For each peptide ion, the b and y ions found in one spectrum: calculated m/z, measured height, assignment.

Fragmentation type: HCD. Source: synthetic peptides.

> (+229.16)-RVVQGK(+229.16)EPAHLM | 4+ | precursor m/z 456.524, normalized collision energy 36
150.058	4	y1
263.142	6	y2
376.254	2	b6^3+
419.268	24	b7^3+
451.619	16	b8^3+
475.298	100	b9^3+
520.984	25	b10^3+
563.877	1	b6^2+
628.398	5	b7^2+
676.924	3	b8^2+
712.443	15	b9^2+

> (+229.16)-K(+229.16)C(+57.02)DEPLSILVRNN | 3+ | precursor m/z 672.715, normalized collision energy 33
133.061	4	y1
247.104	2	y2
294.218	6	b1^2+
374.233	2	b2^2+
403.205	2	y3
431.746	100	b3^2+
496.268	45	b4^2+
502.273	4	y4
513.309	1	y9^2+
544.794	13	b5^2+
601.336	14	b6^2+
615.357	8	y5
644.852	21	b7^2+
701.394	18	b8^2+
728.441	5	y6
757.936	11	b9^2+
807.470	2	b10^2+
815.473	12	y7
862.486	2	b3
885.521	1	b11^2+
928.557	4	y8
991.528	4	b4
1025.610	13	y9
1154.653	11	y10

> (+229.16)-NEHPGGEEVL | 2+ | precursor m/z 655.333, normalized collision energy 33
132.102	1	y1
231.170	3	y2
344.213	2	b1
382.698	5	b5^2+
411.209	6	b6^2+
473.256	11	b2
475.730	28	b7^2+
540.251	100	b8^2+
589.786	35	b9^2+
610.315	48	b3
700.351	11	y7
764.389	1	b5
950.453	1	b7
1079.495	2	b8

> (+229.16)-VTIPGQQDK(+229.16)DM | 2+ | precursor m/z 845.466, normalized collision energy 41
329.239	57	b1
430.286	100	b2
543.370	23	b3
574.284	2	y8^2+
622.343	25	y3
697.445	1	b5
737.370	6	y4
770.940	2	b10^2+
825.503	1	b6
865.429	4	y5
993.487	2	y6
1050.509	4	y7
1068.589	1	b8
1147.562	22	y8
1260.646	1	y9
1361.693	1	y10

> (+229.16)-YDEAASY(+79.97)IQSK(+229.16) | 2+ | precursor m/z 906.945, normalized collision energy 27
376.276	37	y1
393.234	42	b1
463.308	44	y2
508.260	100	b2
591.366	25	y3
637.303	56	b3
704.450	15	y4
708.340	43	b4
779.377	36	b5
947.480	12	y5
1034.512	29	y6
1105.549	29	y7
1109.439	6	b7
1176.586	27	y8
1222.523	20	b8
1305.629	33	y9
1350.582	11	b9
1437.614	7	b10

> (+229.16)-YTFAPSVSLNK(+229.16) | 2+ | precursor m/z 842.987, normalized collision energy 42
376.276	53	y1
393.234	98	b1
490.319	48	y2
494.281	100	b2
603.403	20	y3
641.350	77	b3
690.435	33	y4
712.387	56	b4
789.503	8	y5
809.440	2	b5
876.535	7	y6
896.472	11	b6
973.588	36	y7
995.540	4	b7
1044.625	8	y8
1082.572	5	b8
1191.693	4	y9
1195.656	1	b9
1292.741	3	y10
1309.699	1	b10

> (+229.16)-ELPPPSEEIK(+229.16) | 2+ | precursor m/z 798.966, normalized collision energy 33
359.213	72	b1
376.276	19	y1
466.269	6	y6^2+
472.297	100	b2
489.360	12	y2
514.795	31	y7^2+
563.321	45	y8^2+
569.350	18	b3
618.402	8	y3
619.863	3	y9^2+
666.402	1	b4
747.445	3	y4
834.477	3	y5
931.530	14	y6
979.530	1	b7
1028.583	24	y7
1108.572	2	b8
1125.635	49	y8
1221.656	1	b9
1238.719	5	y9

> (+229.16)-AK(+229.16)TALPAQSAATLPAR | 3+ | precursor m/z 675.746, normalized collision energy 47
175.119	49	y1
246.156	3	y2
301.207	15	b1
329.736	15	b2^2+
343.209	36	y3
380.260	68	b3^2+
415.779	100	b4^2+
456.293	11	y4
472.321	61	b5^2+
520.847	4	b6^2+
556.366	13	b7^2+
557.341	9	y5
620.395	7	b8^2+
628.378	10	y6
658.465	12	b2
663.911	3	b9^2+
699.415	9	y7
759.513	15	b3
786.447	12	y8
830.550	14	b4
914.505	6	y9
943.634	7	b5
985.543	6	y10
1082.595	12	y11
1195.679	1	y12
1266.716	1	y13

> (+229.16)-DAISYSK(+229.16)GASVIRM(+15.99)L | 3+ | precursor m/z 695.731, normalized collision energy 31
345.197	100	b1
719.901	100	b10^2+
769.435	100	b11^2+
825.977	100	b12^2+

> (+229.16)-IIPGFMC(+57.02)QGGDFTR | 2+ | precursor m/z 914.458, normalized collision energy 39
175.119	16	y1
276.167	3	y2
343.254	100	b1
423.235	33	y3
456.338	40	b2
538.262	2	y4
595.283	1	y5
610.413	4	b4
652.305	5	y6
686.792	3	y12^2+
757.481	6	b5
780.363	3	y7
888.521	3	b6
940.394	4	y8
1048.552	1	b7
1071.435	4	y9
1218.503	2	y10
1275.525	6	y11
1372.577	42	y12
1405.681	1	b11
1485.661	9	y13
1653.797	1	b13

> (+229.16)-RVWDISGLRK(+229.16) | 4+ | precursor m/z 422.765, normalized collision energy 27
193.639	9	b1^2+
243.174	2	b2^2+
301.538	1	y6^3+
336.213	3	b3^2+
351.745	4	y4^2+
376.276	24	y1
386.271	1	b1
393.727	79	b4^2+
395.261	40	y5^2+
438.261	14	b9^3+
450.269	6	b5^2+
451.803	100	y6^2+
493.785	8	b6^2+
509.316	50	y7^2+
522.295	52	b7^2+
578.837	13	b8^2+
602.356	10	y8^2+
651.890	4	y9^2+

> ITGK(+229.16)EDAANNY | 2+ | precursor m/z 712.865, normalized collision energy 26
182.081	21	y1
296.124	41	y2
410.167	39	y3
508.285	16	b8^2+
565.306	46	b9^2+
622.328	68	b10^2+
873.488	63	b6
944.525	58	b7
1015.562	100	b8
1129.605	66	b9
1210.590	27	y9